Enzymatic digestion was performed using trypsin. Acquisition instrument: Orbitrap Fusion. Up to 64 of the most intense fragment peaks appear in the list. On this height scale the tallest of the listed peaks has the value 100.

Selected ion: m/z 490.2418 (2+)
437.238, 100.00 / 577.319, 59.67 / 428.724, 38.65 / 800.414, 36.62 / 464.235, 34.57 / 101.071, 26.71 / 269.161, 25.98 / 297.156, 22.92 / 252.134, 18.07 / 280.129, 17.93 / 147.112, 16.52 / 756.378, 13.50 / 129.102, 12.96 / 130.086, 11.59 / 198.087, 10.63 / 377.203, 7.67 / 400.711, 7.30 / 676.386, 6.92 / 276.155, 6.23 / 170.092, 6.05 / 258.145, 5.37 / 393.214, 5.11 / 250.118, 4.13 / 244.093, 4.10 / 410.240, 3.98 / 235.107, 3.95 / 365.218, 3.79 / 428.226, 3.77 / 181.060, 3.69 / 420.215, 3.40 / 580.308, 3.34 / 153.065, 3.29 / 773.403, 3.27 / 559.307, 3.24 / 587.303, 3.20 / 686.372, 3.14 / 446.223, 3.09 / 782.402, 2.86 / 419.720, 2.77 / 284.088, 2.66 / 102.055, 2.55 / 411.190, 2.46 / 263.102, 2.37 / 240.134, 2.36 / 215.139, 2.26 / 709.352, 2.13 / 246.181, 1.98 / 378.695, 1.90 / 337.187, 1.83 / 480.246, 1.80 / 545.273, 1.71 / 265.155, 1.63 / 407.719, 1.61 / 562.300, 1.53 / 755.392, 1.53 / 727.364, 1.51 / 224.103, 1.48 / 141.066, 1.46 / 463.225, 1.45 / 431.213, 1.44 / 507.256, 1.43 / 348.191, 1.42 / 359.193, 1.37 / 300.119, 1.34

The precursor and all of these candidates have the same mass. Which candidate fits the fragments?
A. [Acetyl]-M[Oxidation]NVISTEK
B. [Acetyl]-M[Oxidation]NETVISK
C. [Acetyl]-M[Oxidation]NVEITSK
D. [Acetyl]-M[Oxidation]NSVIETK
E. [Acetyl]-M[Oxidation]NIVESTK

A: [Acetyl]-M[Oxidation]NVISTEK. Matched b and y ion counts: 6 for A, 2 for B, 3 for C, 3 for D and 3 for E.

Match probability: 0.99
Fragment matches: 102.055 [E immonium], 129.102 [y1-H2O], 130.086 [y1-NH3], 147.112 [y1], 258.145 [y2-H2O], 276.155 [y2], 359.193 [y3-H2O], 377.203 [y3], 431.213 [ISTE internal], 446.223 [y4-H2O], 464.235 [y4], 559.307 [y5-H2O], 577.319 [y5], 676.386 [y6], 773.403 [y7-NH3]